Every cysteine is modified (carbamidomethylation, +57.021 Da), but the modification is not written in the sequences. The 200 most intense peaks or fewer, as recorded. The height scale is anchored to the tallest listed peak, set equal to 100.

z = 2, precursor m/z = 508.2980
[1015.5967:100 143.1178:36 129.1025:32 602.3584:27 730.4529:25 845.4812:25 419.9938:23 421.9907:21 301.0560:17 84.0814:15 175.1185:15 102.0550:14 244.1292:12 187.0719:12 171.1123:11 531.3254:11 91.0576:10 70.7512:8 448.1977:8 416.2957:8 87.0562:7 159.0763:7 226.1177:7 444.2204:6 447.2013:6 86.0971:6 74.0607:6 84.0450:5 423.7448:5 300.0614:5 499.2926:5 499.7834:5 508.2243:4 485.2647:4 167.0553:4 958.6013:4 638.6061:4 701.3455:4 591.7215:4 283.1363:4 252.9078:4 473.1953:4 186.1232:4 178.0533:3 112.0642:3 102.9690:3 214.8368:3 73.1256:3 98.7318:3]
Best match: GIDKADIKR (confidence 99%)
Modified residues: none
Precursor mass error: -0.7 ppm
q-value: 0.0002
Source protein: Elongation factor Tu (tuf, A5FIJ9)
Residues: 282-290
Measured neutral mass: 1014.581 Da
Peaks accounted for: 84.08: imm. K-NH3; 86.10: imm. L/I; 143.12: a2; 171.11: b2; 175.12: y1; 416.30: y3; 485.26: b5; 499.29: prec-H2O++; 499.78: prec-NH3++; 531.33: y4; 602.36: y5; 730.45: y6; 845.48: y7

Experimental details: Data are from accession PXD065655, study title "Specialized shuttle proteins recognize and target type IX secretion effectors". The sample is from Flavobacterium johnsoniae. Conditions of this sample: strain: CJ1827 (streptomycin-resistant derivative of ATCC 17061); material: cell lysate; medium: Casitone Yeast Extract (CYE); extract: anti-GFP co-immunoprecipitation after DSSO cross-linking. Proteins were digested with trypsin. Acquired on Q Exactive Plus. These are deconvoluted peaks, so an ion of higher charge, the precursor included, can appear at its 1+ m/z.